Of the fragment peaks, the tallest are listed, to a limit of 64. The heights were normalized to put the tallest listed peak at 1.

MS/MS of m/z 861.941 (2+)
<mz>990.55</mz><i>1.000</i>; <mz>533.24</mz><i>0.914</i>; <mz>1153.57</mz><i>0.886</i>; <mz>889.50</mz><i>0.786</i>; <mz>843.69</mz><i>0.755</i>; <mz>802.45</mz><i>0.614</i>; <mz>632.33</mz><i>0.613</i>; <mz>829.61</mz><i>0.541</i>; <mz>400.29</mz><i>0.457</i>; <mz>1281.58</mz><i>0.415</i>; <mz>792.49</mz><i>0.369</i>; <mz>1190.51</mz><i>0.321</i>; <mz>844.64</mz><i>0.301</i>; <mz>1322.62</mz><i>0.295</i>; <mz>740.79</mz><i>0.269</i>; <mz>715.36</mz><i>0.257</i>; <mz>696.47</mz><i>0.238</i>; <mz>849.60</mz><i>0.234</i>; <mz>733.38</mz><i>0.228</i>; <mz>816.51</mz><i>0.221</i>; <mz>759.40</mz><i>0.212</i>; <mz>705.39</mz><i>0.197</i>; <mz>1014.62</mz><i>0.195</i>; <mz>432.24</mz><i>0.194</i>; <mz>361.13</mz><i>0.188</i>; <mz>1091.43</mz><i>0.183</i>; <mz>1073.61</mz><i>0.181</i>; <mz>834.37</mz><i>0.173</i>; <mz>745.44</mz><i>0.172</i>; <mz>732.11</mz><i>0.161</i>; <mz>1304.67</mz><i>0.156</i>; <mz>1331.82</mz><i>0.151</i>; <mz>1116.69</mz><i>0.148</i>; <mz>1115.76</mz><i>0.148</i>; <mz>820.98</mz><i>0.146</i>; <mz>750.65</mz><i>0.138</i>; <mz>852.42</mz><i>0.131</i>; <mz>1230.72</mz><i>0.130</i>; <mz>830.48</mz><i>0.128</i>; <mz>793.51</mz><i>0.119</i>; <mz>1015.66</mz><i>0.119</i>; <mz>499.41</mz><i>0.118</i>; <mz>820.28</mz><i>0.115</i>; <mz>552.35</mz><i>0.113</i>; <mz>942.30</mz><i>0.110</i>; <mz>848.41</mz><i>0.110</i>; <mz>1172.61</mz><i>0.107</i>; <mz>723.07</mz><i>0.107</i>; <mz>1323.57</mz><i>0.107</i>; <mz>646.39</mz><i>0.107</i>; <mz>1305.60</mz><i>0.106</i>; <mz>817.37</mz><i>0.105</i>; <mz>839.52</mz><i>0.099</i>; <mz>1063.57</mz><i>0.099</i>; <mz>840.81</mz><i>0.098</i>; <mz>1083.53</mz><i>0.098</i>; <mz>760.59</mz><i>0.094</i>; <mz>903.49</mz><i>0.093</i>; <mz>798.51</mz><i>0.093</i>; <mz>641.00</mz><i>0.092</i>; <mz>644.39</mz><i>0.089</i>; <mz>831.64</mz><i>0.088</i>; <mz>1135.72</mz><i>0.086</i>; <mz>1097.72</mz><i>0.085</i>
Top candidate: EIAQQYTSGLVTAGER
Confidence in the match: very strong, 99%
PTMs: none
Theoretical neutral mass: 1721.8584 Da
Explained intensity: 50%
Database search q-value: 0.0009
Neutral mass: 1721.867 Da
Identified fragments: 361.13 = y3, 432.24 = y4, 533.24 = y5, 552.35 = b5-H2O, 632.33 = y6, 705.39 = a6 or y13^2+, 715.36 = b6-H2O, 733.38 = b6, 745.44 = y7, 802.45 = y8, 834.37 = b7, 889.50 = y9, 903.49 = b8-H2O, 990.55 = y10, 1063.57 = a10, 1073.61 = b10-H2O, 1091.43 = b10, 1153.57 = y11, 1172.61 = b11-H2O, 1190.51 = b11, 1281.58 = y12

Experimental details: Digestion protease: trypsin. For these measurements the instrument was LTQ Orbitrap Elite and fragmentation was done by CID. Expect fragment mass errors of up to 0.5 m/z.